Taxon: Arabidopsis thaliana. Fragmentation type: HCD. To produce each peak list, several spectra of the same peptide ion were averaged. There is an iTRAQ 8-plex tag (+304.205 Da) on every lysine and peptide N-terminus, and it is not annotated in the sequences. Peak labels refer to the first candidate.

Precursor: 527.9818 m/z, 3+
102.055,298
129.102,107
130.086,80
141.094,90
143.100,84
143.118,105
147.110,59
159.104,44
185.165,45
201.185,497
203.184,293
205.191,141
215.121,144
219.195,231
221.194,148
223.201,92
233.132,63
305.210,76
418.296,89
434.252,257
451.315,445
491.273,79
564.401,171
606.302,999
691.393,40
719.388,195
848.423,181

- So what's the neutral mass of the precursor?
  1580.924 Da = 3 × (m/z − 1.00728).

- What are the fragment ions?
  imm. E	102.06
tag ion	305.21
b1	434.25
y1	451.32
b2	491.27
y2	564.40
b3	606.30
a4	691.39
b4	719.39
b5	848.42

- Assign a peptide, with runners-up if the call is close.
  EGDIEAVLK, high, 99%

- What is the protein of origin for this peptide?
  Protein THYLAKOID FORMATION 1, chloroplastic (THF1, Q9SKT0), residues 177 to 185.

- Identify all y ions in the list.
  y1 and y2.